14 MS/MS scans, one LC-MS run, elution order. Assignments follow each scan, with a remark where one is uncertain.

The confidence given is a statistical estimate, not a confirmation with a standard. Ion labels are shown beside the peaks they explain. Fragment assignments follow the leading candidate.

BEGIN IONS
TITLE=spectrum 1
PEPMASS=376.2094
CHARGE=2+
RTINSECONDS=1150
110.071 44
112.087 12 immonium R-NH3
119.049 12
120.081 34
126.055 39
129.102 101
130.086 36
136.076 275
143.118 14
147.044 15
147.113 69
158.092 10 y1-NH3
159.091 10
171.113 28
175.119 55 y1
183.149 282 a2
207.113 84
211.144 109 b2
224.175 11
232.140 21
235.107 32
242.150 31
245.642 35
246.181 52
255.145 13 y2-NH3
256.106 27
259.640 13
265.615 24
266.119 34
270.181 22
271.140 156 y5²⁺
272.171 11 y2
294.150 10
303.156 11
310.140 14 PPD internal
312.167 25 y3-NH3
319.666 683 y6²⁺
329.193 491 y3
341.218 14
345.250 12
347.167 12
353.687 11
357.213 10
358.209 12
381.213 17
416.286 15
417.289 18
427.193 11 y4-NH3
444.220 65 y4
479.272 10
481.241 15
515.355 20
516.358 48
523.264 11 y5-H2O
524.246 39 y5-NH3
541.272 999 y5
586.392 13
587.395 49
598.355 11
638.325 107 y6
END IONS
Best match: LPPDGPR, probability 0.99
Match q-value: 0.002
Measured neutral mass: 750.404 Da
Residues the ladder does not order: none

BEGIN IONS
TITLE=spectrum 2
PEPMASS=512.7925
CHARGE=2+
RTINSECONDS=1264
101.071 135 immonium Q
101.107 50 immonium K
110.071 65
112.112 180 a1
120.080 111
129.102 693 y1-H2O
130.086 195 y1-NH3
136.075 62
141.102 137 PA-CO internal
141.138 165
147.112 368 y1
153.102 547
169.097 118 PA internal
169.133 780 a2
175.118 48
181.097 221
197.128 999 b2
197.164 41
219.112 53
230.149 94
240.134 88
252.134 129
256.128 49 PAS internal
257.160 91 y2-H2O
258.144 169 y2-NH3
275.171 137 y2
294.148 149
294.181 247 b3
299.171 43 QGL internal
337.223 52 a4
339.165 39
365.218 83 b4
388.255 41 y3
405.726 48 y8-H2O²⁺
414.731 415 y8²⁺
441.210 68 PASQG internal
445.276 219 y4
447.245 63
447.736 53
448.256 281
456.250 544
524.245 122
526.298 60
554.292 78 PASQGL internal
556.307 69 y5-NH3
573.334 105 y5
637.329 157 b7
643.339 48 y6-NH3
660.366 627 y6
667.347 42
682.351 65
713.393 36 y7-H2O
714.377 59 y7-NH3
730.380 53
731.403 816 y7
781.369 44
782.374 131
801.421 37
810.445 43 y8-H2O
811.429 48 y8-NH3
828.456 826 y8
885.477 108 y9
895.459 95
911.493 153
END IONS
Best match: [+26.0157]-IGPASQGLQK, probability 0.75 / something unlisted, probability 0.25
Measured neutral mass: 1023.570 Da

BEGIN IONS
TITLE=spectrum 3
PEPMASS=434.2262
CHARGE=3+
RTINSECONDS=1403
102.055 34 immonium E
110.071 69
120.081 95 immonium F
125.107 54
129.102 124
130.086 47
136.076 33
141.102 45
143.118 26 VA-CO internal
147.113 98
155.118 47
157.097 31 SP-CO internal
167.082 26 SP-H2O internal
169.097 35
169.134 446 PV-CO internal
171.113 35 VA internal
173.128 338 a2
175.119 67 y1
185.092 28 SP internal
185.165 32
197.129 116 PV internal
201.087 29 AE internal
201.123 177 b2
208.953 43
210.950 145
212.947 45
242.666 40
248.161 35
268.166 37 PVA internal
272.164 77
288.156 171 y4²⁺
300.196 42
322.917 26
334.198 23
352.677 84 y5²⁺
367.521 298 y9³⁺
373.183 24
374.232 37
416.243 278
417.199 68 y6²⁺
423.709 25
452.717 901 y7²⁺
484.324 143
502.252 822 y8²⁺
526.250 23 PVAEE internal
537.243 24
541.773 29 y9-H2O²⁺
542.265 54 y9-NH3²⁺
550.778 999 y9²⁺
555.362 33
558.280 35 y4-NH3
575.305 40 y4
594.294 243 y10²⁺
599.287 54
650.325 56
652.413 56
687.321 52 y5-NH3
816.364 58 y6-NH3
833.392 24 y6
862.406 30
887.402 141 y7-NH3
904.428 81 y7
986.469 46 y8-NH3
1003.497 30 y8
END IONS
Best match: LSPVAEEFRD[-18.0106]R, probability 0.85 / something unlisted, probability 0.15
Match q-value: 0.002
Protein: Apolipoprotein A-I (Apoa1, Q00623)
Measured neutral mass: 1299.657 Da
Residues the ladder does not order: F8-D10

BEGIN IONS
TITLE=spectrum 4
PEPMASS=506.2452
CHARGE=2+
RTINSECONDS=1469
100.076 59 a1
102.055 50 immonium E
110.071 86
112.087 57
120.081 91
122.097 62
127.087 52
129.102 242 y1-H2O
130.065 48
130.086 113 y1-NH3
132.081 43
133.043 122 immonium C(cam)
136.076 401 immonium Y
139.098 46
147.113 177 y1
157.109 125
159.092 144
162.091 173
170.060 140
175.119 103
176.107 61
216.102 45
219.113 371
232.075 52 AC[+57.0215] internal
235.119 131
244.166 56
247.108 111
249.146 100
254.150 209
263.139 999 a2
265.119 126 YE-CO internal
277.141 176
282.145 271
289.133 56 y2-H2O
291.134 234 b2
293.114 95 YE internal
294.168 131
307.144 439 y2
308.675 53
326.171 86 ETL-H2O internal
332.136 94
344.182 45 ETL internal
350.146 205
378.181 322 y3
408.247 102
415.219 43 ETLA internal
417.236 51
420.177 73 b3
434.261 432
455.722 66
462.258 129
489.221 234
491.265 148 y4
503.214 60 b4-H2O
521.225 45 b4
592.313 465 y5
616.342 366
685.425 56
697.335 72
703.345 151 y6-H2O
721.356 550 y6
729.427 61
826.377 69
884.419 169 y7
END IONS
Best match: [+26.0157]-TYETLAC[+57.0215]K, probability 0.85 / something unlisted, probability 0.15
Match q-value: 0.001
Protein: Alpha-1B-glycoprotein (A1bg, Q19LI2)
Measured neutral mass: 1010.476 Da
Residues the ladder does not order: none

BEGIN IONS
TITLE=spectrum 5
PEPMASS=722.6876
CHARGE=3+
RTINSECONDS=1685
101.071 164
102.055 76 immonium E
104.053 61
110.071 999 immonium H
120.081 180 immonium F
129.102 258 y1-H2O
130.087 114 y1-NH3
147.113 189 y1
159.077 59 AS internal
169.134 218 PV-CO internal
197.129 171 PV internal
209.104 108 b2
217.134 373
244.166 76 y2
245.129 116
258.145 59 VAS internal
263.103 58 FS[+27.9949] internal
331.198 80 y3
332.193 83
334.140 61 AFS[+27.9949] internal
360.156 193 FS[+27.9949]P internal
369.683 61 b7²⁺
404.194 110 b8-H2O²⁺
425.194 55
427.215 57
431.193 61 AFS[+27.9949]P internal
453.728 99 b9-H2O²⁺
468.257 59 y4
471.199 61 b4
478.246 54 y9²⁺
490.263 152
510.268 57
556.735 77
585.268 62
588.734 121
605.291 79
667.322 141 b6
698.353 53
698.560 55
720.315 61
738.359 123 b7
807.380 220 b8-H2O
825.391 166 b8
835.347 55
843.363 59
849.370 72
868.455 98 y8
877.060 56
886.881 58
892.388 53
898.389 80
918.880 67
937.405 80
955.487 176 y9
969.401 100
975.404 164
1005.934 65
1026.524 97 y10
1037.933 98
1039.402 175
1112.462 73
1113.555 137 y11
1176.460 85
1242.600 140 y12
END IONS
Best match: HAFS[+27.9949]PVASVESASGETLHSPK, probability 0.75 / [+27.9949]-HAFSPVASVESASGETLHSPK, probability 0.10 / something unlisted, probability 0.15
The site of the modification is ambiguous.
Protein: Alpha-2-HS-glycoprotein (Ahsg, P29699)
Measured neutral mass: 2165.041 Da

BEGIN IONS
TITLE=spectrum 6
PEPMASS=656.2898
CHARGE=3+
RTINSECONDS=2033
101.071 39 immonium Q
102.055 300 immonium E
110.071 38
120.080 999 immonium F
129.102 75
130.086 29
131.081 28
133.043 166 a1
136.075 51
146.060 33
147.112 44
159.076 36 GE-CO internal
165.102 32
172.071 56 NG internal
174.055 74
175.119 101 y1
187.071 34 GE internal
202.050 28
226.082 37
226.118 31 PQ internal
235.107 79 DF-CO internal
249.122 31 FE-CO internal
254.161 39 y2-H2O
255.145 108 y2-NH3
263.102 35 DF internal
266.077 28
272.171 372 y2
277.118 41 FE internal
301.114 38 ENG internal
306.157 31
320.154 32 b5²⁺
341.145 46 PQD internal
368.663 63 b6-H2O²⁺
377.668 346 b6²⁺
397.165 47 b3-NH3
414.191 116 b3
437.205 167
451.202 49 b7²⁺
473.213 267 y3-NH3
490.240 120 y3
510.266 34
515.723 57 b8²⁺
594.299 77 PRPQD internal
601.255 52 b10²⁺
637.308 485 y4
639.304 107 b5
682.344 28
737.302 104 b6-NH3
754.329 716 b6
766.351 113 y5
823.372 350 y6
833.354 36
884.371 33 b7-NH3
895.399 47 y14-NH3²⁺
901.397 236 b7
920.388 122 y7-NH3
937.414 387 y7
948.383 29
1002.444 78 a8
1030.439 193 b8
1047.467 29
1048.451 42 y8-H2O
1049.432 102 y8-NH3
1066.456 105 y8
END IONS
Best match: C[+57.0215]PRPQDFENGEFW[+31.9898]PR, probability 0.90
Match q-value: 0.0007
Measured neutral mass: 1965.848 Da
Residues the ladder does not order: C1-R3, P4-Q5

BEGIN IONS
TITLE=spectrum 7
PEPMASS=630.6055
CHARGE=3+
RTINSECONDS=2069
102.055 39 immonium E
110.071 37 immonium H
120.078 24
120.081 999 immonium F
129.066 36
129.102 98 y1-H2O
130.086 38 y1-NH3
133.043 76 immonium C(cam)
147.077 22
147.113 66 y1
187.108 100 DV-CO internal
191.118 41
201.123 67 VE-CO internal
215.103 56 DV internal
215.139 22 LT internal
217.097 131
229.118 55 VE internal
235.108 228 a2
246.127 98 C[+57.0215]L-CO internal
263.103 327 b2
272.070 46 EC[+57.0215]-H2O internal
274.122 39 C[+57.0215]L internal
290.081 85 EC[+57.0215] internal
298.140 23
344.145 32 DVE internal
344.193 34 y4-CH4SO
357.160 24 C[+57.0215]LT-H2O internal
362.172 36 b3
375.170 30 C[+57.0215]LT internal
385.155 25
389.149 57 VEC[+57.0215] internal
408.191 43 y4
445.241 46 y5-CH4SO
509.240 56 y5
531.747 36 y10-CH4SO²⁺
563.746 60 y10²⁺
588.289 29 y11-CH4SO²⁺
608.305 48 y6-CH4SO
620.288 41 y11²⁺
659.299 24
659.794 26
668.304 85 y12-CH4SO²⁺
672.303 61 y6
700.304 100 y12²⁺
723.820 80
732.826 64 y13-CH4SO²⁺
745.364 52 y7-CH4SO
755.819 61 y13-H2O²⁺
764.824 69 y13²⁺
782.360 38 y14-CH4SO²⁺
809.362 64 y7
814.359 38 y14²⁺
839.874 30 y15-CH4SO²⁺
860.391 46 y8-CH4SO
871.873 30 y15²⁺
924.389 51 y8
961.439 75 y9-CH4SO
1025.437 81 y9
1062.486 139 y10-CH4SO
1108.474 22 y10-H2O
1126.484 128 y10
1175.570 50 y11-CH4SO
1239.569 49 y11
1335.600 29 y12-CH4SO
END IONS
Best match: FDVEC[+57.0215]LTTDHYTGGM[+15.9949]K, probability 0.99
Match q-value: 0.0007
Protein: Ceruloplasmin (Cp, Q61147)
Measured neutral mass: 1888.795 Da
Residues the ladder does not order: G13-M15

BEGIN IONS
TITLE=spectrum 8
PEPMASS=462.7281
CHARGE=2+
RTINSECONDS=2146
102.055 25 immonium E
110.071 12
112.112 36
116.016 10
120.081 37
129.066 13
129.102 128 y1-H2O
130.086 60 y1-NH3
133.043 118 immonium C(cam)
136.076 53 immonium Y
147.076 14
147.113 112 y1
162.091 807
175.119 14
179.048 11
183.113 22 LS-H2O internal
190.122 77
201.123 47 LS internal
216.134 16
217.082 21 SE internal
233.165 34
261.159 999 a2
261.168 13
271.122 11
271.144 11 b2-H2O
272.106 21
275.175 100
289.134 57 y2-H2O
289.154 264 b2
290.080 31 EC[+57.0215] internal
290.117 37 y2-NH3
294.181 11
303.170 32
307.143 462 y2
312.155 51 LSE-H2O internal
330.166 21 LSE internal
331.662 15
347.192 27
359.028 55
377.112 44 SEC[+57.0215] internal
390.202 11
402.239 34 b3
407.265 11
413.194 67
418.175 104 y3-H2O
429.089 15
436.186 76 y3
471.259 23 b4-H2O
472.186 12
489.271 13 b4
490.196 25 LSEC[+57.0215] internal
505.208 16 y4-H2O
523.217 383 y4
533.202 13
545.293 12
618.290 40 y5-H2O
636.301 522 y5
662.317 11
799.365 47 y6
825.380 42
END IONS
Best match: [+26.0157]-VYLSEC[+57.0215]K, probability 0.80 / something unlisted, probability 0.20
Measured neutral mass: 923.442 Da

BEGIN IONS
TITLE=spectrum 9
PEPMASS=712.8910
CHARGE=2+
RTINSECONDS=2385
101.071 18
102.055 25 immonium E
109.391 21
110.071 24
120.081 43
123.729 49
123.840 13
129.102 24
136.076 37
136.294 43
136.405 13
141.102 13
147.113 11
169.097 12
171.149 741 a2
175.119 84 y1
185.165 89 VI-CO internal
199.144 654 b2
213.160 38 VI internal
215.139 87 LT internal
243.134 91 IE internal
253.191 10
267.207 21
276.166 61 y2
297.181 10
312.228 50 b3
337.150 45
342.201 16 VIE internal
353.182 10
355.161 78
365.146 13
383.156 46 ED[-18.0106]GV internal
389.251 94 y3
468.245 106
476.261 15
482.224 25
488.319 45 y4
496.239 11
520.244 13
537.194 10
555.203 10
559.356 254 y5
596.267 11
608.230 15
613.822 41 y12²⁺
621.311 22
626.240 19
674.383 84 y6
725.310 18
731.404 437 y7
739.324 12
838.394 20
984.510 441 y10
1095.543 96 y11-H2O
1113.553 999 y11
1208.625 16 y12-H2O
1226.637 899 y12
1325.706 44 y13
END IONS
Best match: VVIED[-18.0106]GVGDAVLTR, probability 0.85 / something unlisted, probability 0.15
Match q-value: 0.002
Protein: Complement C3 (C3, P01027)
Measured neutral mass: 1423.767 Da
Residues the ladder does not order: D5-V7

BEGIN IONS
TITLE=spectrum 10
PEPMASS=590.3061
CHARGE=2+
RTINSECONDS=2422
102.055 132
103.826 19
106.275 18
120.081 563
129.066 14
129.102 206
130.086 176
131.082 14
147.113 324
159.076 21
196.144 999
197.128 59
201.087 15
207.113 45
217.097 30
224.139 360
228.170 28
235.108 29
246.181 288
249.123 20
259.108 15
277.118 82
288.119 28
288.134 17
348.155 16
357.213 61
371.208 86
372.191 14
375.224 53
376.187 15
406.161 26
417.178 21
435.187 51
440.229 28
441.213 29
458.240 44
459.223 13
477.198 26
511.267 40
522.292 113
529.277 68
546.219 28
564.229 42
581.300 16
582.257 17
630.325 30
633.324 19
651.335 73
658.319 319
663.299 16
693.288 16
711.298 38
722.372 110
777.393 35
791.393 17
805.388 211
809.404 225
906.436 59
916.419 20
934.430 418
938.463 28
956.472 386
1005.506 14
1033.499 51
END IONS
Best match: unknown
Measured neutral mass: 1178.598 Da

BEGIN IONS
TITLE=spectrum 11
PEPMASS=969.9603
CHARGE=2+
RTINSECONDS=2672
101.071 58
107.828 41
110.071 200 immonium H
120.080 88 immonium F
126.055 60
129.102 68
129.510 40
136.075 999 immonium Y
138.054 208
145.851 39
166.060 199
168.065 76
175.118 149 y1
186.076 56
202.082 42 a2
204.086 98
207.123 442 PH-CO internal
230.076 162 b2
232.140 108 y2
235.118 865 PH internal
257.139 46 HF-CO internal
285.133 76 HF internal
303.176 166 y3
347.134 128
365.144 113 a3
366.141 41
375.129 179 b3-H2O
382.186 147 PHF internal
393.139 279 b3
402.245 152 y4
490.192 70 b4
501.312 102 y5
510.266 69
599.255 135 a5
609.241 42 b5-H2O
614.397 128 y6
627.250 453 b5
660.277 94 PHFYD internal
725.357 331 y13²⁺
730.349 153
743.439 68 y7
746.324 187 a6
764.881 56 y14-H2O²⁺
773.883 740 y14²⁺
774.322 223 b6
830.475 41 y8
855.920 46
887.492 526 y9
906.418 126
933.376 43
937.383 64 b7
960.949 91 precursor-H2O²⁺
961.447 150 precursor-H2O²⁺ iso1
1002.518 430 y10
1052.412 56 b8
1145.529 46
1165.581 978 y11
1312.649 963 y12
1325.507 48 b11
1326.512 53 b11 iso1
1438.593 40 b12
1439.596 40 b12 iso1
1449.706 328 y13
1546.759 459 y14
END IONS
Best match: [+27.9949]-NSYPHFYDGSEIVVAGR, probability 0.80 / NS[+27.9949]YPHFYDGSEIVVAGR, probability 0.05
The site of the modification is ambiguous.
Protein: Inter-alpha-trypsin inhibitor heavy chain H3 (Itih3, Q61704)
Measured neutral mass: 1937.906 Da

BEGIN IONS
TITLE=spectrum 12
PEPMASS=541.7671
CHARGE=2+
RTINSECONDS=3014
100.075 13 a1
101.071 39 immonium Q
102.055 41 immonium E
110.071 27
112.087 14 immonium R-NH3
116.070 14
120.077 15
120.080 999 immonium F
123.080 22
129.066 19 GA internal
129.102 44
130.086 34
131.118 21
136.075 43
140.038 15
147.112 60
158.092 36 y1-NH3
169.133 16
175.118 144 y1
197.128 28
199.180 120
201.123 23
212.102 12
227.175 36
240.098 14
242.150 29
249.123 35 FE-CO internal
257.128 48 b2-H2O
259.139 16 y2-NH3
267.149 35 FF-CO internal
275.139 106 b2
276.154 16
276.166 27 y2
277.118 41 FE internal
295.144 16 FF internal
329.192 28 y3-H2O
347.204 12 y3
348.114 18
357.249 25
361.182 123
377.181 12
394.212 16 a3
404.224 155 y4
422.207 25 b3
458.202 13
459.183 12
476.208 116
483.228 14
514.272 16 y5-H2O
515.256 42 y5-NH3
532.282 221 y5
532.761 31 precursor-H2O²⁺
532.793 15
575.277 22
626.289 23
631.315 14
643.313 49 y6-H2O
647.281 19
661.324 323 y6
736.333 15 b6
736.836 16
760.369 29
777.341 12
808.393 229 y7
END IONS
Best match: [+27.9949]-VFFEQGATR, probability 0.85 / something unlisted, probability 0.15
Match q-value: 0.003
Protein: Ceruloplasmin (Cp, Q61147)
Measured neutral mass: 1081.520 Da
Residues the ladder does not order: V1-F2

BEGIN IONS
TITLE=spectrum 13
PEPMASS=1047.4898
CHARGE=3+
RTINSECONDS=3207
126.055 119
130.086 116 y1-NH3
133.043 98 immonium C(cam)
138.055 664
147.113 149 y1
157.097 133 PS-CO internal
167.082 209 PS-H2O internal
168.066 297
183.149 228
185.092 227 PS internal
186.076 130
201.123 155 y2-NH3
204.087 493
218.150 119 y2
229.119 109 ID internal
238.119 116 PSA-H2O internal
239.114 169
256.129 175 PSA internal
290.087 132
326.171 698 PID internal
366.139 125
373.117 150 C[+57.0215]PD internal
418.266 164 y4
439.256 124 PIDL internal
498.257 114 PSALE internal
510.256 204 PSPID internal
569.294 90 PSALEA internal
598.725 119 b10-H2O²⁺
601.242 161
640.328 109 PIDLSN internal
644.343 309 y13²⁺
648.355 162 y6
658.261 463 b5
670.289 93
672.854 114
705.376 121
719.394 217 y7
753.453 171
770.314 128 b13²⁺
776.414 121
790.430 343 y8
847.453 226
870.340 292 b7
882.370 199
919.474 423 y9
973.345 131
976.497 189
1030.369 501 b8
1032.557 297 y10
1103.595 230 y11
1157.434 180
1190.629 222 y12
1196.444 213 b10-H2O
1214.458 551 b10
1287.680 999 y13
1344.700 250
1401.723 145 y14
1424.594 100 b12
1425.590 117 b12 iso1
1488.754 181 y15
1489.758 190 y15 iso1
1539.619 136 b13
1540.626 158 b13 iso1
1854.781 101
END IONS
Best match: TH[+57.0215]TTC[+57.0215]PDC[+57.0215]PSPIDLSNPSALEAATESLAK, probability 0.20 / [+57.0215]-THTTC[+57.0215]PDC[+57.0215]PSPIDLSNPSALEAATESLAK, probability 0.10 / THTTC[+57.0215]PD[+57.0215]C[+57.0215]PSPIDLSNPSALEAATESLAK, probability 0.10 / something unlisted, probability 0.60
The site of the modification is ambiguous.
Measured neutral mass: 3139.448 Da

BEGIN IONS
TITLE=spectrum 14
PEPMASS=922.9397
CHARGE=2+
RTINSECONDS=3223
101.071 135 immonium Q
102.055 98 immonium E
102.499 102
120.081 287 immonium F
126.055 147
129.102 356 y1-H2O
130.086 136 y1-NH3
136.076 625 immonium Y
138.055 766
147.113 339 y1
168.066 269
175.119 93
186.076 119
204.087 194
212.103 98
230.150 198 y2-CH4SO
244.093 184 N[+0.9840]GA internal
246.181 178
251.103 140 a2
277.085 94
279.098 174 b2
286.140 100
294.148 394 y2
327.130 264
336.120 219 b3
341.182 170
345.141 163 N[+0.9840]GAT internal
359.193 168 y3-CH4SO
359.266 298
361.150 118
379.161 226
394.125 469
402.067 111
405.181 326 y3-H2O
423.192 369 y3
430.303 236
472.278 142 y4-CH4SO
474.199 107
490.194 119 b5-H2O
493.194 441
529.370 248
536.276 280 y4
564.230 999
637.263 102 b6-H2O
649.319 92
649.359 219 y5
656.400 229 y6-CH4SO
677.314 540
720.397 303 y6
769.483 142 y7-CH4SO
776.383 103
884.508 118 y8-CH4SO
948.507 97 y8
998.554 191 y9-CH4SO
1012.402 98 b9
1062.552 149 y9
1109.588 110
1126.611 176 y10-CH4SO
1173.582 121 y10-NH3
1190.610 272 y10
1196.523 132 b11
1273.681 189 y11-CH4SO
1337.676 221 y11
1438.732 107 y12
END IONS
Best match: YN[+0.9840]GATFQNDIALIEM[+15.9949]K, probability 0.98
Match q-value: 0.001
Protein: Complement factor I (Cfi, Q61129)
Measured neutral mass: 1843.865 Da
Residues the ladder does not order: Y1-N2

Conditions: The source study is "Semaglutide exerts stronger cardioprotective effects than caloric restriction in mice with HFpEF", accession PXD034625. This sample is of Mus musculus origin. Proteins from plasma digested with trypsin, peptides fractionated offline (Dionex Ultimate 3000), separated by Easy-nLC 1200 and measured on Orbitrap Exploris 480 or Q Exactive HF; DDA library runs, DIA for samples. Recorded for this sample: material: blood plasma. Enzyme: trypsin. For these spectra the fragmentation method was HCD.